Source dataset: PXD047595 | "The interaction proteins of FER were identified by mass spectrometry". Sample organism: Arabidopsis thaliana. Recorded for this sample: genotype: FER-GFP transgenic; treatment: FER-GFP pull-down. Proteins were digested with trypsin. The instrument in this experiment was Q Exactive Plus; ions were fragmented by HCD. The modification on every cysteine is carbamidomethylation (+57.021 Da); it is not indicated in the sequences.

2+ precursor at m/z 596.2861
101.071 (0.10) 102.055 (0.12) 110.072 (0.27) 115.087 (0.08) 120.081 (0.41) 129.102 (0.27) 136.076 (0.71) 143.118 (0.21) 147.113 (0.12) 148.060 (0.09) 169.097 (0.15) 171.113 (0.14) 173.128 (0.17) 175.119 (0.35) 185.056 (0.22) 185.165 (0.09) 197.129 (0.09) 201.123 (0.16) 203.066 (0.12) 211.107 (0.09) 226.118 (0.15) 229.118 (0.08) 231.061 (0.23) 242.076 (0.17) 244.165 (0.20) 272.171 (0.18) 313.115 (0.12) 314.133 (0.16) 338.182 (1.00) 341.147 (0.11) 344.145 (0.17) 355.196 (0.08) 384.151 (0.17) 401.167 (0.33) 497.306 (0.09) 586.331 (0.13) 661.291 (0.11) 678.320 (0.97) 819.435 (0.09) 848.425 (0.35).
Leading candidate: DDIGIPQDYR
Certainty: 0.75
Other possibilities: DDLGIPQDYR (confidence 0.25)
Peak assignments, assuming the first: 338.182 (y2), 678.320 (y5), 136.076 (imm. Y), 848.425 (y7), 175.119 (y1), 401.167 (b4), 231.061 (b2), 143.118 (int. IG-CO), 344.145 (b3), 201.123 (int. DI-CO), 226.118 (int. PQ), 171.113 (int. IG), 203.066 (a2), 661.291 (y5-NH3), 341.147 (int. PQD), 101.071 (imm. Q), 229.118 (int. DI)